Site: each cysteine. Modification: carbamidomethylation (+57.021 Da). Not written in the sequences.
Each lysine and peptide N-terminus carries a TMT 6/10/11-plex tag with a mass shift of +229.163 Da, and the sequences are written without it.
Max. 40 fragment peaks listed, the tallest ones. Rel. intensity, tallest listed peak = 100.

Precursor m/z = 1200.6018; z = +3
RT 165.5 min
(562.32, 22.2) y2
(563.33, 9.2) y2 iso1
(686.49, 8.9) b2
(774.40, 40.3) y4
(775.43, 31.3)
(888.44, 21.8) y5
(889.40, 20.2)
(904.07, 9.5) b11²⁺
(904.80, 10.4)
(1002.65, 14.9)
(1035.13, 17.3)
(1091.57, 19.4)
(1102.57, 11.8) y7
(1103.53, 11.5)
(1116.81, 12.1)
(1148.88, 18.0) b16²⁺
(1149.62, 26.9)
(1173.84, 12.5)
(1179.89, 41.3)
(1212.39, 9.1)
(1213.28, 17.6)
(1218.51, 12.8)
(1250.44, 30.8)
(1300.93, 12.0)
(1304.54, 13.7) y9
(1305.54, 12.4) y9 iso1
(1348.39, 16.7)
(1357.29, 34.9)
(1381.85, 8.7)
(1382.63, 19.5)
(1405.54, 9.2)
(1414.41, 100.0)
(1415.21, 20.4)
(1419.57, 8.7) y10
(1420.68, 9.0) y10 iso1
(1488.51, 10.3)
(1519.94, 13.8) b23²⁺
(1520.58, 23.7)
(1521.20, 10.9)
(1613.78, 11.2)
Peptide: VKPEELESFCEGGM(ox)LDSDTLNPDWK [high, 90%]
Mods: oxidation on M14
Chemical formula: C149[13C]12H250N33[15N]3O52S2
Theoretical neutral mass: 3598.7780 Da
Mass error: +1.6 ppm
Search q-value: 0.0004
Source protein: SR-related and CTD-associated factor 4 (SCAF4, O95104)
Order not fixed by the main ion series: V1-K2, P3-E11, G12-L15, S17-D18, T19-L20, P22-D23, W24-K25

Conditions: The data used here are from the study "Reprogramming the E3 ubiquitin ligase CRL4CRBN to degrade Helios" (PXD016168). The material is from Homo sapiens. Conditions of this sample: run type: fraction series; strain: Jurkat; material: cells; health: T-cell acute lymphoblastic leukemia cell line; time: 4 hours; tmt channels: vehicle (DMSO) x3, ALV1 1 µM, ALV2 1 µM; fraction: 2. The digesting enzyme was trypsin. Instrument: Orbitrap Fusion Lumos (fragmentation by CID). The fragment scans are low resolution (about ±0.5 m/z).